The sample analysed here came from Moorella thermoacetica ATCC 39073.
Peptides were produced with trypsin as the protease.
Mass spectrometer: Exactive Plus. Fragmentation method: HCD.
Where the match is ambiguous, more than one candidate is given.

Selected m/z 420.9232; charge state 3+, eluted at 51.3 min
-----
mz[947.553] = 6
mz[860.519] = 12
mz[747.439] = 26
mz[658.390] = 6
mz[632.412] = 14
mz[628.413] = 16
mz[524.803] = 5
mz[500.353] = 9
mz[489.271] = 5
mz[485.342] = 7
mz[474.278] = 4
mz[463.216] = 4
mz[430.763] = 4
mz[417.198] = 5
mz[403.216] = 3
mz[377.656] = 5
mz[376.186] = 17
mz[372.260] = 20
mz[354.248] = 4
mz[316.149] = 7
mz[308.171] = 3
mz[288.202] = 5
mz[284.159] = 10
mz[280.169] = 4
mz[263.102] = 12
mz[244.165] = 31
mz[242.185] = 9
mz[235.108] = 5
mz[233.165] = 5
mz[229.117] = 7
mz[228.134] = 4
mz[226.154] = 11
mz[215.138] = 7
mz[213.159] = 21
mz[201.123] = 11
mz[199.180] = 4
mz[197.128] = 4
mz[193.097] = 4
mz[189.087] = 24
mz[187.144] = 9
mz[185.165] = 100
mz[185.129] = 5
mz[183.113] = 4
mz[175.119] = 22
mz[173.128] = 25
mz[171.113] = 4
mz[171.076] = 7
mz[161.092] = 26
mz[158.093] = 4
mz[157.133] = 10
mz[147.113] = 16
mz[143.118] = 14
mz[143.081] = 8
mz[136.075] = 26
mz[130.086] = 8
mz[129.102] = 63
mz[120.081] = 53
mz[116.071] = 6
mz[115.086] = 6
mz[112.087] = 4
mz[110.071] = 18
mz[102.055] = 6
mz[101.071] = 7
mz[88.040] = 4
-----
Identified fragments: 147.113 = y1 +K; 244.165 = y2 +P; 372.260 = y3 +K; 485.342 = y4 +I; 632.412 = y5 +F; 747.439 = y6 +D; 860.519 = y7 +L; 430.763 = y7++; 947.553 = y8 +S; 474.278 = y8++; 524.803 = y9++ +T; 213.159 = b2 +VI; 129.102 = y1-H2O; 130.086 = y1-NH3; 226.154 = y2-H2O; 354.248 = y3-H2O; 185.165 = a2; 161.092 = TS-CO internal; 171.076 = TS-H2O internal; 173.128 = SL-CO internal; 183.113 = SL-H2O internal; 187.144 = IT-CO internal; 189.087 = TS internal; 197.128 = IT-H2O internal; 201.123 = SL internal; 215.138 = IT internal; 229.117 = LD internal; 235.108 = DF-CO internal; 242.185 = IK internal; 263.102 = DF internal; 316.149 = SLD internal; 376.186 = LDF internal; 417.198 = TSLD internal; 463.216 = SLDF internal; 489.271 = LDFI internal; 88.040 = immonium D; 120.081 = immonium F
Possible identities: {"VITSLDFIKPK": "very strong"}
Modifications: none | Chemical formula: C60H101N13O16 | Calculated monoisotopic mass: 1259.7489 Da | Precursor error: -0.9 ppm | Matched intensity: 73% | Cleavages seen: 9 of 10 | From protein: Helicase-like protein (Moth_0640, Q2RKS1) | Position in protein: 200-210 | Taxon: Moorella thermoacetica | Precursor neutral mass: 1259.748 Da | Stretches of unproven order: V1-I2